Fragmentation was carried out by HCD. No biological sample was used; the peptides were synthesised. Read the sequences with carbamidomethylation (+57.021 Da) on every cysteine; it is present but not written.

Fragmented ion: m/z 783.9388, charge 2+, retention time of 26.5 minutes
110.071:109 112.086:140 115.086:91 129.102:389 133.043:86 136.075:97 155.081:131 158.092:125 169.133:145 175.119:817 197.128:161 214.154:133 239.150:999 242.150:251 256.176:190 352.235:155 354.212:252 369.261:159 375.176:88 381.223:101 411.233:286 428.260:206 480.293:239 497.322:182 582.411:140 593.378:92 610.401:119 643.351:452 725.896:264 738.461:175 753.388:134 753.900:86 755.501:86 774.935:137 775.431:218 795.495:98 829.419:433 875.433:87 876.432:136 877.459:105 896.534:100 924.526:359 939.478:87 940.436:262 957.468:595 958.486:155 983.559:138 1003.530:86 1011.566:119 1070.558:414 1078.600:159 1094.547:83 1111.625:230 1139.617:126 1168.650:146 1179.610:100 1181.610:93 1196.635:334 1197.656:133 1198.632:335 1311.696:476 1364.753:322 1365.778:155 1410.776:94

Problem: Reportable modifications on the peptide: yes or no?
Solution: No, none.

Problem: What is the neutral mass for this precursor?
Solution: In daltons, 1565.863, from (m/z − 1.00728) × 2.

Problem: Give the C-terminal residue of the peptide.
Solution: Arginine, R.

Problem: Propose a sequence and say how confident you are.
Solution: VRLQIQGESQGPVR
How sure: 0.99

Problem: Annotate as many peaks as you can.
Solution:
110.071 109 none
112.086 140 Imm-R-NH3
115.086 91 none
129.102 389 none
133.043 86 none
136.075 97 none
155.081 131 internal-GP
158.092 125 y1-NH3
169.133 145 internal-PV-CO
175.119 817 y1
197.128 161 internal-PV
214.154 133 internal-LQ-CO
239.150 999 b2-NH3
242.150 251 internal-LQ
256.176 190 b2
352.235 155 b3-NH3
354.212 252 y3-NH3
369.261 159 b3
375.176 88 none
381.223 101 none
411.233 286 y4-NH3
428.260 206 y4
480.293 239 b4-NH3
497.322 182 b4
582.411 140 a5
593.378 92 b5-NH3
610.401 119 b5
643.351 452 y6
725.896 264 y13-NH3++
738.461 175 b6
753.388 134 none
753.900 86 none
755.501 86 none
774.935 137 precursor-H2O++
775.431 218 precursor-NH3++
795.495 98 b7
829.419 433 y8
875.433 87 none
876.432 136 none
877.459 105 none
896.534 100 a8
924.526 359 b8
939.478 87 y9-H2O
940.436 262 y9-NH3
957.468 595 y9
958.486 155 none
983.559 138 a9
1003.530 86 none
1011.566 119 b9
1070.558 414 y10
1078.600 159 none
1094.547 83 none
1111.625 230 a10
1139.617 126 b10
1168.650 146 a11
1179.610 100 b11-NH3
1181.610 93 y11-NH3
1196.635 334 b11
1197.656 133 none
1198.632 335 y11
1311.696 476 y12
1364.753 322 none
1365.778 155 none
1410.776 94 none

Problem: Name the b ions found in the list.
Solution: b2, b3, b4, b5, b6, b7, b8, b9, b10 and b11.

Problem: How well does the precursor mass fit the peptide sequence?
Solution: m/z (calc) = 783.9392; error = -0.5 ppm.

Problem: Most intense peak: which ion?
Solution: m/z 239.150 is assigned as b2-NH3, that is, the first 2 residues (VR), charge 1+ after loss of ammonia.